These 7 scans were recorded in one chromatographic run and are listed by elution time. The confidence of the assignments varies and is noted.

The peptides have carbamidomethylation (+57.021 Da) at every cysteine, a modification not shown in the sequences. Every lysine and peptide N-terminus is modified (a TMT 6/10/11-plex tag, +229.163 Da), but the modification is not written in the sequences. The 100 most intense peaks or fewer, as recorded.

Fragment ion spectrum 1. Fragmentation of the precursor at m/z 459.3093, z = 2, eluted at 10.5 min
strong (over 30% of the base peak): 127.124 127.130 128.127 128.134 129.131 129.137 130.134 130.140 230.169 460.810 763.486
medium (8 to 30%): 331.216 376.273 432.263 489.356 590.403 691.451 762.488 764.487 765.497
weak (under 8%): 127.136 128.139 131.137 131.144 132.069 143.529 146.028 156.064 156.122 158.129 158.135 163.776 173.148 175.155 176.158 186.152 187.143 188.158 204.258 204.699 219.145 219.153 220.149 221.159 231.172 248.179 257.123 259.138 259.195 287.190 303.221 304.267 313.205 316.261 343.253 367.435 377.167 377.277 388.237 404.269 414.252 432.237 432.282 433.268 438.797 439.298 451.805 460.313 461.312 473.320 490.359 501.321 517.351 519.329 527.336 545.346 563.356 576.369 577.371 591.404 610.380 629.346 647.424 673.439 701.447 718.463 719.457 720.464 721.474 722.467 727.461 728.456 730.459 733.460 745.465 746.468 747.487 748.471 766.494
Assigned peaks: none made
Possible peptides: no reliable match

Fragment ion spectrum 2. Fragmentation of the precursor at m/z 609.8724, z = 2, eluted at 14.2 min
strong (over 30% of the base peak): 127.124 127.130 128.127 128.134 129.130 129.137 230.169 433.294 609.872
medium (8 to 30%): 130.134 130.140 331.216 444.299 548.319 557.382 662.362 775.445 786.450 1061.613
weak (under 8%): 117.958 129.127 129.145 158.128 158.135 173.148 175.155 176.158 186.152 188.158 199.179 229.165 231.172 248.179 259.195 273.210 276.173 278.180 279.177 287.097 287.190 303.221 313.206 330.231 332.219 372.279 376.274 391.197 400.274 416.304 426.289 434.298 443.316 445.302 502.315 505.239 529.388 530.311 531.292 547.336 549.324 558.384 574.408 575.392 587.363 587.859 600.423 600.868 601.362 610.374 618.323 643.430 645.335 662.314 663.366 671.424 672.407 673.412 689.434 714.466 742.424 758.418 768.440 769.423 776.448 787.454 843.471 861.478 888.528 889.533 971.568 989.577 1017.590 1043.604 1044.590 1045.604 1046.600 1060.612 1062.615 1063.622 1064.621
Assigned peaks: none made
Possible peptides: no peptide assigned

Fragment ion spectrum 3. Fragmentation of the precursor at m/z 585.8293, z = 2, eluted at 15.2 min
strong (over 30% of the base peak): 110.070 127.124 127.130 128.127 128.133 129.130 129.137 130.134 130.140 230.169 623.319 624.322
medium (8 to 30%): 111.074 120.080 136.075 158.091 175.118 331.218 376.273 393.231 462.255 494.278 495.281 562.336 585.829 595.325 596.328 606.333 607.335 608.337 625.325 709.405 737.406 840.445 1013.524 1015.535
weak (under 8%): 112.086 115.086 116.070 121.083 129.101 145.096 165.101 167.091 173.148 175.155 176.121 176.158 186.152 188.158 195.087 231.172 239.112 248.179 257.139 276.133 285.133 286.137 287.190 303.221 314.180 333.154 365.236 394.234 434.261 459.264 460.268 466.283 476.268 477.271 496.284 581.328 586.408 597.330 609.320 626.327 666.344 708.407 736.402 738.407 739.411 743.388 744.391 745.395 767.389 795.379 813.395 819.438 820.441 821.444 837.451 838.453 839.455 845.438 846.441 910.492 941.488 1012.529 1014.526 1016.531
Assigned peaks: none made
Possible peptides: no peptide assigned
Part of the spectrum fits: YTEITATHFQGVR (3+), giving y1 175.12, y4 459.26, b2 494.28, y5 606.33, b3 623.32, b5 837.45, y9 1016.53

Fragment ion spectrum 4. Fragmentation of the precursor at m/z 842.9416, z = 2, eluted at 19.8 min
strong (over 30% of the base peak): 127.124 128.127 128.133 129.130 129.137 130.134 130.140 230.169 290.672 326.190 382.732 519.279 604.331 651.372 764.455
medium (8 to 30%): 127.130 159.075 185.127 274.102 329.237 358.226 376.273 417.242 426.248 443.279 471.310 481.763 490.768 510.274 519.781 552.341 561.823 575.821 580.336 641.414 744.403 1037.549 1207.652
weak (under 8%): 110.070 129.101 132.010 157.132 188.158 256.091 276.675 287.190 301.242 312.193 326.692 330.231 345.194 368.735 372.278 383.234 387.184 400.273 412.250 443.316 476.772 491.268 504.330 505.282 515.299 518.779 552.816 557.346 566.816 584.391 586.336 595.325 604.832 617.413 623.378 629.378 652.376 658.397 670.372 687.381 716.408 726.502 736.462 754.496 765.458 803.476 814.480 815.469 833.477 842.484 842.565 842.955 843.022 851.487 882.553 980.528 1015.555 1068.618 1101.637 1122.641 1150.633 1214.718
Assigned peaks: none made
Possible peptides: no reliable match

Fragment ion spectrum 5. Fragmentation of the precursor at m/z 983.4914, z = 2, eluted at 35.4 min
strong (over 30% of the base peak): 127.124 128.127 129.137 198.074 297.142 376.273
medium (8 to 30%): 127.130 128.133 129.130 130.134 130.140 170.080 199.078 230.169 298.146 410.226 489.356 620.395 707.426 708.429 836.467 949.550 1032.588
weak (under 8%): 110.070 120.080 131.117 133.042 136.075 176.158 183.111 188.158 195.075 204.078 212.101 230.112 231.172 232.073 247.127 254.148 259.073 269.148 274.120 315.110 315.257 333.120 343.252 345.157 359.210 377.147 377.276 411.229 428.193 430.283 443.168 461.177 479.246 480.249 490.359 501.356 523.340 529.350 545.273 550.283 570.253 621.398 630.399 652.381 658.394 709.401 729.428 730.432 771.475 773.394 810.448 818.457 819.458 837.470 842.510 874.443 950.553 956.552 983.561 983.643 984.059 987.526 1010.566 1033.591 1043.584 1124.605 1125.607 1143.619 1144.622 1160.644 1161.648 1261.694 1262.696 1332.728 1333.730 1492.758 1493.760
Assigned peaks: none made
Possible peptides: no peptide assigned

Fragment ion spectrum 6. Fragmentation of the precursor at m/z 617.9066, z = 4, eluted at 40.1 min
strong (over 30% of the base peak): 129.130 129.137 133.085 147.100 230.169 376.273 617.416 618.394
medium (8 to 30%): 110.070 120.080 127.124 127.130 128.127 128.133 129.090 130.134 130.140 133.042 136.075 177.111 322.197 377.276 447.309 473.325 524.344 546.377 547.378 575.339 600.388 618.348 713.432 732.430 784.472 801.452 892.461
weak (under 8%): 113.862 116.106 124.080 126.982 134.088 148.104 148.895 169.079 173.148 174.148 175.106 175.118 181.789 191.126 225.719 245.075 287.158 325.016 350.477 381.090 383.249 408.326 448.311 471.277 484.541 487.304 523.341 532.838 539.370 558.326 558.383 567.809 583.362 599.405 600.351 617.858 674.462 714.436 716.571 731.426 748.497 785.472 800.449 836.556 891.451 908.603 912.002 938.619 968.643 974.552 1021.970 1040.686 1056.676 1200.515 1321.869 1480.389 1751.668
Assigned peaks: none made
Possible peptides: unidentified

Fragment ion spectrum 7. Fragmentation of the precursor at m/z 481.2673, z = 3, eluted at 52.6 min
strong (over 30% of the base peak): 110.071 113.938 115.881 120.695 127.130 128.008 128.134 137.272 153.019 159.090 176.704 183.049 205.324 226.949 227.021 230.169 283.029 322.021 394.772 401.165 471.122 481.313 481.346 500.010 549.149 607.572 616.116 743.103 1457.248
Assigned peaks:
Imm-H	110.07
tag reporter	127.13
tag reporter	128.13
tag ion	230.17
Possible peptides:
1) RPEYTPIHLS, 60%

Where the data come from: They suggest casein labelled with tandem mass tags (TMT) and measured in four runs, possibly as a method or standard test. Digested with trypsin. Note that fragmentation was by HCD.